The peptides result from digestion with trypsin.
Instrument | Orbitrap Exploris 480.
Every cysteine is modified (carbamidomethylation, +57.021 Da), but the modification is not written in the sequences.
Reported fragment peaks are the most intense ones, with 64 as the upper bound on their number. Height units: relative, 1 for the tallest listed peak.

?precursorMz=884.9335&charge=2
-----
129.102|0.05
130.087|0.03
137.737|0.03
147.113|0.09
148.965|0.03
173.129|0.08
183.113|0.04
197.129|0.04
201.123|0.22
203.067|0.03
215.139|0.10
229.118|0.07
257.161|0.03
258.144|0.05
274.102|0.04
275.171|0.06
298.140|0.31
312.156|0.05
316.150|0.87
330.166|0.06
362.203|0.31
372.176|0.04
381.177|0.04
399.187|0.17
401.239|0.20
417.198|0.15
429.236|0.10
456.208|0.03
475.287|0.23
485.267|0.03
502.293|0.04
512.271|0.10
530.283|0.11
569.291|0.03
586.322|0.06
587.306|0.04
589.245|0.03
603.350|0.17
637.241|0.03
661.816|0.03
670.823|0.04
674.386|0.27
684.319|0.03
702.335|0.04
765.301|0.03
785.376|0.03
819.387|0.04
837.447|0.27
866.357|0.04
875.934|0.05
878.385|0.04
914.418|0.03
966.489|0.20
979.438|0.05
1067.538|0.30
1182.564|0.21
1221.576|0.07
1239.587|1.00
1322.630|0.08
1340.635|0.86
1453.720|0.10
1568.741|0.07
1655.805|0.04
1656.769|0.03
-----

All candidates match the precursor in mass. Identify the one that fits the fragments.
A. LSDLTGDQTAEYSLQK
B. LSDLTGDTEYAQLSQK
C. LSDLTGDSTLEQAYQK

Selected: B, LSDLTGDTEYAQLSQK.

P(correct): 99%
Peak annotations: 129.102: y_1-H2O, 130.087: y_1-NH3, 147.113: y_1, 173.129: a_2, 183.113: b_2-H2O, 197.129: int(LT-H2O), 201.123: b_2, 203.067: int(SD), 215.139: int(LT), 229.118: int(DL), 257.161: y_2-H2O, 258.144: y_2-NH3, 274.102: int(TGD), 275.171: y_2, 298.140: b_3-H2O, 312.156: int(DLT-H2O), 316.150: b_3, 330.166: int(DLT), 362.203: y_3, 401.239: a_4, 417.198: int(SDLT), 429.236: b_4, 475.287: y_4, 512.271: b_5-H2O, 530.283: b_5, 569.291: b_6-H2O, 586.322: y_5-NH3, 587.306: b_6, 603.350: y_5, 661.816: y_12-H2O++, 670.823: y_12++, 674.386: y_6, 684.319: b_7-H2O, 702.335: b_7, 819.387: y_15-H2O++, 837.447: y_7, 875.934: p-H2O++, 914.418: b_9-H2O, 966.489: y_8, 1067.538: y_9, 1182.564: y_10, 1221.576: y_11-H2O, 1239.587: y_11, 1322.630: y_12-H2O, 1340.635: y_12, 1453.720: y_13, 1568.741: y_14